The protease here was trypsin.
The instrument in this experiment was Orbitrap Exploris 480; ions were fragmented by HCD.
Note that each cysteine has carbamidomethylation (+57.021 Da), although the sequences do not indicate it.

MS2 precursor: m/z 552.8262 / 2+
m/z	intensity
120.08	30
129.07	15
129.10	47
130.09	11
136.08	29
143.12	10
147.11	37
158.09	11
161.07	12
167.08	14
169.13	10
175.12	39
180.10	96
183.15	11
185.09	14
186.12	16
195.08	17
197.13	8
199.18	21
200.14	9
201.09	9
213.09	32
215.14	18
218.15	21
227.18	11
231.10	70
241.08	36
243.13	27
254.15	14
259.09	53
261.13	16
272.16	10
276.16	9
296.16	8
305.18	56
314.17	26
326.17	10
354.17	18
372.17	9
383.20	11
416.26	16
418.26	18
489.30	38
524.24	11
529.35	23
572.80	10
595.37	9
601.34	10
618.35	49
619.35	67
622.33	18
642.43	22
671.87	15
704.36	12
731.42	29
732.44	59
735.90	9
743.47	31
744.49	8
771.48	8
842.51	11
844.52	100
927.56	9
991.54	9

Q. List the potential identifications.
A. IM(ox)TTLIGALR 99%

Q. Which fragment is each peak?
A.
158.09,y1-NH3+
175.12,y1+
197.13,b2-CH4SO+
261.13,b2+
416.26,y4+
529.35,y5+
642.43,y6+
743.47,y7+
844.52,y8+
927.56,y9-CH4SO+
Looks chimeric with: EELLEALSAK/2 at m/z 551.80, with y1+ 147.11, y2+ 218.15, b2+ 259.09, y3+ 305.18, y4+ 418.26, y5+ 489.30, y6+ 618.35